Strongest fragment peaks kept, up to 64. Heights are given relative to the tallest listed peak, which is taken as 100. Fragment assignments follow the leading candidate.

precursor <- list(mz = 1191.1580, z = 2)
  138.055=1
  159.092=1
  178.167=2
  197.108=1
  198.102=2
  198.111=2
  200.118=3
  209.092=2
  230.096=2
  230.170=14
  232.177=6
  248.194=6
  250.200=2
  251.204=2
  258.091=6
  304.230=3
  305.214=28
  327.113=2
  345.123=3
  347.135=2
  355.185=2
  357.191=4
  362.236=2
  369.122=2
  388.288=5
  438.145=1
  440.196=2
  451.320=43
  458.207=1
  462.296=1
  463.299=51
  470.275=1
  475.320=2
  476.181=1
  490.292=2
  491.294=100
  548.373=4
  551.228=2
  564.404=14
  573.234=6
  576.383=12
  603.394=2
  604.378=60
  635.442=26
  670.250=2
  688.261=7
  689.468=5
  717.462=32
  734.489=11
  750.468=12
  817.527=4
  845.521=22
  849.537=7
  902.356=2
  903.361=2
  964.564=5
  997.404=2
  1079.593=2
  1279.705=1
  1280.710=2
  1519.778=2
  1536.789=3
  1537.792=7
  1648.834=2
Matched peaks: 491.294 [b1] | 604.378 [b2] | 463.299 [a1] | 451.320 [y1] | 717.462 [b3] | 305.214 [whole tag] | 635.442 [y3] | 845.521 [b4] | 564.404 [y2] | 576.383 [a2] | 750.468 [y4] | 849.537 [y5] | 688.261 [internal PC(cam)SLDD] | 573.234 [internal PC(cam)SLD] | 258.091 [internal PC(cam)] | 689.468 [a3] | 964.564 [y6] | 817.527 [a4] | 1536.789 [y11] | 345.123 [internal PC(cam)S] | 327.113 [internal PC(cam)S-18] | 1079.593 [y7] | 230.096 [internal PC(cam)-28] | 1519.778 [y11-17] | 1280.710 [y9 13C] | 1279.705 [y9] | 159.092 [imm. W] | 458.207 [internal PC(cam)SL] | 476.181 [internal C(cam)SLD]
Candidates:
* (tmtpro)-WILQPC(cam)SLDDVDALK(tmtpro)	very high
Molecular formula: C95[13C]14H175N21[15N]4O31S | Precursor mass error: +2.4 ppm | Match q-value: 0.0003 | Neutral mass: 2380.301 Da | Order not fixed by the main ion series: P5-C6, S7-L8

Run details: The biological source of the sample is Rattus norvegicus. Sample conditions: material: whole brain. Cleavage enzyme: trypsin. The instrument was Orbitrap Fusion, and the fragmentation method was HCD.